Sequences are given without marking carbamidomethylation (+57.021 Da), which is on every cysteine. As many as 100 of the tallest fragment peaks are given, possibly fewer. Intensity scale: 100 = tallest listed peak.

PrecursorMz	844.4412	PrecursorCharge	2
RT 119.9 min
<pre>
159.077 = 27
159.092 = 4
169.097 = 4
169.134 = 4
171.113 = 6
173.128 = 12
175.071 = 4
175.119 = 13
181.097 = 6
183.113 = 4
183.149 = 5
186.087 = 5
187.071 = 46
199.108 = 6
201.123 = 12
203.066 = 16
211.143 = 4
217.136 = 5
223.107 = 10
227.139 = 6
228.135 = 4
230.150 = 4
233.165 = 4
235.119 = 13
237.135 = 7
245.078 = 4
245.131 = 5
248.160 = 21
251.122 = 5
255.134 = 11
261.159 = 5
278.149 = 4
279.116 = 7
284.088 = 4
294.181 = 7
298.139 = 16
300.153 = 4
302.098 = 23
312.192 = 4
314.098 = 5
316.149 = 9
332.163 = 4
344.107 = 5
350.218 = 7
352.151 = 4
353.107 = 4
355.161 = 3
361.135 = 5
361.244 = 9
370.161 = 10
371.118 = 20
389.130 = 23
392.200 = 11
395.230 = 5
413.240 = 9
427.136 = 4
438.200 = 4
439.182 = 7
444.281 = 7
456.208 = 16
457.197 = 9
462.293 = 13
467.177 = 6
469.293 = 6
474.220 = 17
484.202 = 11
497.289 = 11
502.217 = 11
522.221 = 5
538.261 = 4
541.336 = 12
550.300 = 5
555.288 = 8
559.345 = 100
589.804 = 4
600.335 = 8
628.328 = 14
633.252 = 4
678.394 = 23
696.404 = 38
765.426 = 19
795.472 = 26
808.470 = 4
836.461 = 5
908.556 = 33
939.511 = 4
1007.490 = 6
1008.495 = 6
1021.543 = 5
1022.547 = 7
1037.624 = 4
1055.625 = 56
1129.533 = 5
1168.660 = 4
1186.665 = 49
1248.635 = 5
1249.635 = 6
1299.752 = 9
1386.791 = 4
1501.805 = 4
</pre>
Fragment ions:
248.160: y2+
361.244: y3+
462.293: y4+
559.345: y5+
696.404: y6+
795.472: y7+
908.556: y8+
1055.625: y9+
1186.665: y10+
1299.752: y11+
1386.791: y12+
1501.805: y13+
187.071: b2+
302.098: b3+
389.130: b4+
502.217: b5+
633.252: b6+
1129.533: b10+
230.150: y2-H2O+
444.281: y4-H2O+
541.336: y5-H2O+
678.394: y6-H2O+
1037.624: y9-H2O+
1168.660: y10-H2O+
284.088: b3-H2O+
371.118: b4-H2O+
484.202: b5-H2O+
159.077: a2+
361.135: a4+
474.220: a5+
171.113: int PT-CO
173.128: int SL-CO
175.071: int DS-CO
181.097: int PT-H2O
183.113: int SL-H2O
199.108: int PT
201.123: int SL
203.066: int DS
217.136: int LM-CO
233.165: int FL-CO
235.119: int HP
237.135: int VH
245.078: int ED
245.131: int LM
251.122: int MF-CO
261.159: int FL
279.116: int MF
294.181: int PTL-H2O
298.139: int DSL-H2O
312.192: int PTL
316.149: int DSL
332.163: int SLM
350.218: int LVH
392.200: int LMF
413.240: int PTLT
497.289: int FLVH
Putative peptide: GEDSLMFLVHPTLTK, probability 99%
Calculated mass: 1686.8651 Da
Share of listed intensity explained: 74%
Bonds covered: 12 of 14
Source protein: Aminotransferase (DegT/DnrJ/EryC1/StrS-family) (Rmet_2724, Q1LJS9)
Species: Cupriavidus metallidurans
Stretches of unproven order: G1-E2, T14-K15

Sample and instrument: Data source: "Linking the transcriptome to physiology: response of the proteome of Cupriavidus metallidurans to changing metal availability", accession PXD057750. The biological material was derived from Cupriavidus metallidurans CH34. Conditions of this sample: medium: Tris-buffered mineral salt medium with sodium gluconate. Proteins were cut into peptides with trypsin. Note that the data were acquired on Orbitrap Exploris 480 with HCD fragmentation.